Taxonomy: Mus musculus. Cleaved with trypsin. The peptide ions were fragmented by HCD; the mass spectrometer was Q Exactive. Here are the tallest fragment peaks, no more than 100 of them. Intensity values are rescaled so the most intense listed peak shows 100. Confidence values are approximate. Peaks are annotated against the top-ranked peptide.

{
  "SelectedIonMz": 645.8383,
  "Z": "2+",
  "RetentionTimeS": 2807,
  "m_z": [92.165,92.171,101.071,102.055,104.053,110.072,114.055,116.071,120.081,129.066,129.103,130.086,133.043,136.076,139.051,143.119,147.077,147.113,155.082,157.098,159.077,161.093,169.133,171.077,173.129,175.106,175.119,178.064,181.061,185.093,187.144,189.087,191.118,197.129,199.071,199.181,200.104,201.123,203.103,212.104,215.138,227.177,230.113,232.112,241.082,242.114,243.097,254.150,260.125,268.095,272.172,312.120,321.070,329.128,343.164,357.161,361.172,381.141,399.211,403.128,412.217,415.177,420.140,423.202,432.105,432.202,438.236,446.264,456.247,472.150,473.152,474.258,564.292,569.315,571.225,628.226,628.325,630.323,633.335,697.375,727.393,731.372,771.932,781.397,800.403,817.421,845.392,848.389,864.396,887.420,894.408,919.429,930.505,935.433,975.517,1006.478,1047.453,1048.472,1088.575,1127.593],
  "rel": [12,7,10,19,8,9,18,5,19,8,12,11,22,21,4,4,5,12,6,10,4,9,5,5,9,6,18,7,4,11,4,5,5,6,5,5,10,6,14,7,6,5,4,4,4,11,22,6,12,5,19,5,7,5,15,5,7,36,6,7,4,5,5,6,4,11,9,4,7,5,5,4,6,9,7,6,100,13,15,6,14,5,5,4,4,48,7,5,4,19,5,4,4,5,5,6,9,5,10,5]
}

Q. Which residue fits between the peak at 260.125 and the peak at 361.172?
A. With a residue mass of 101.048, threonine (T) matches the gap of 101.047.

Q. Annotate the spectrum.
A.
| m/z | ion |
|---|---|
| 101.071 | Imm-Q |
| 120.081 | Imm-F |
| 129.103 | y1-H2O |
| 130.086 | y1-NH3 |
| 147.113 | y1 |
| 175.106 | a2 |
| 185.093 | b2-H2O |
| 203.103 | b2 |
| 242.114 | b3-H2O |
| 260.125 | b3 |
| 343.164 | b4-H2O |
| 361.172 | b4 |
| 446.264 | a5 |
| 456.247 | b5-H2O |
| 474.258 | b5 |
| 633.335 | y5 |
| 817.421 | y7 |
| 930.505 | y8 |
| 1088.575 | y10 |

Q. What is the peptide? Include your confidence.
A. TTGTLPSPQNFK, firm, 99%

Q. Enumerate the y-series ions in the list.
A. y1, y5, y7, y8 and y10.

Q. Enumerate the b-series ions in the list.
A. b2, b3, b4 and b5.

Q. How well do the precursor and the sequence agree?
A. m/z calculated: 645.8381. Resulting error: +0.4 ppm.